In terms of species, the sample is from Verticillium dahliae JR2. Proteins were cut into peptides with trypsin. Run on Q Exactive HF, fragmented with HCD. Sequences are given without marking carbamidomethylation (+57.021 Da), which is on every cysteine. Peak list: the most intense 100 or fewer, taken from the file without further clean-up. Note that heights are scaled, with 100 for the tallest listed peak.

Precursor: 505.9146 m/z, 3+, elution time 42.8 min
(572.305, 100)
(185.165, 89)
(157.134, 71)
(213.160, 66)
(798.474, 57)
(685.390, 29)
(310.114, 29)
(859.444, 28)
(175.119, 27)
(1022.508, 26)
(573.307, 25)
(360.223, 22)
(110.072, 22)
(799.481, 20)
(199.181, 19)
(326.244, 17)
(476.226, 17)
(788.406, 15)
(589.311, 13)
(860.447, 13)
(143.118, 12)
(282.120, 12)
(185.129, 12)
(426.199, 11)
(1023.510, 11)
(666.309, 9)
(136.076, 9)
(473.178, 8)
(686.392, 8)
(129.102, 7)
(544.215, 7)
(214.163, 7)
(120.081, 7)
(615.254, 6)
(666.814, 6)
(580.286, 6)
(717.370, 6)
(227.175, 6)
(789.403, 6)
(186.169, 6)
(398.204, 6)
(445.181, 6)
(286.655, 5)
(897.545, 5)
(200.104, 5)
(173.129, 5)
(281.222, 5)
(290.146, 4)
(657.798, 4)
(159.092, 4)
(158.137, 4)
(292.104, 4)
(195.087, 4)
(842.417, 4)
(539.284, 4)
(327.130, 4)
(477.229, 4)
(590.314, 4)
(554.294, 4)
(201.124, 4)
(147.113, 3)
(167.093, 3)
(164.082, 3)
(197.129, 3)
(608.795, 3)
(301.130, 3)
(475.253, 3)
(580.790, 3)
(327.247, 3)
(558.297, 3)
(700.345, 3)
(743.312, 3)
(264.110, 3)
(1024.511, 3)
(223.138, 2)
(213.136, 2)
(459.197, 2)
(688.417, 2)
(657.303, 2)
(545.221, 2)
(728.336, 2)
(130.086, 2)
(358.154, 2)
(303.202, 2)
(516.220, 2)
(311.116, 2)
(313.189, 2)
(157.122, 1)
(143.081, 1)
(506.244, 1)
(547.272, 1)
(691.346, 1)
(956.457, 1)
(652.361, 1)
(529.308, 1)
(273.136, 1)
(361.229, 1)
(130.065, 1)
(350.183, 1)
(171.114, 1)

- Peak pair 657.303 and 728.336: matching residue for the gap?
  The residue mass of alanine (A) is 71.037, which matches the gap of 71.033.

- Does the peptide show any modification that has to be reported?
  Yes, it is modified: deamidation on N3.

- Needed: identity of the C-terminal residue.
  Arginine (R)

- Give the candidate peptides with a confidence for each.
  AIN(+0.98)GHYAAQIWDR [0.99]

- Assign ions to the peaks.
  110.072: immonium H, 136.076: immonium Y, 157.134: a2, 158.137: a2 isotope, 159.092: immonium W, 175.119: y1, 185.129: b2, 290.146: y2, 310.114: int(N(+0.98)GH), 311.116: int(N(+0.98)GH) isotope, 313.189: int(AQI), 350.183: y5-H2O^2, 358.154: int(GHY), 459.197: y3-NH3, 473.178: int(N(+0.98)GHY), 476.226: y3, 477.229: y3 isotope, 580.286: y9^2, 580.790: y9^2 isotope, 589.311: y4, 590.314: y4 isotope, 608.795: y10^2, 657.303: b6, 657.798: y11-NH3^2, 666.309: y11^2, 666.814: y11^2 isotope, 700.345: y5-NH3, 717.370: y5, 728.336: b7, 788.406: y6, 789.403: y6 isotope, 842.417: y7-NH3, 859.444: y7, 860.447: y7 isotope, 1022.508: y8, 1023.510: y8 isotope, 1024.511: y8 2nd isotope

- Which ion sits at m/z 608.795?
  m/z 608.795: y10^2, the last 10 residues (GHYAAQIWDR), charge 2+.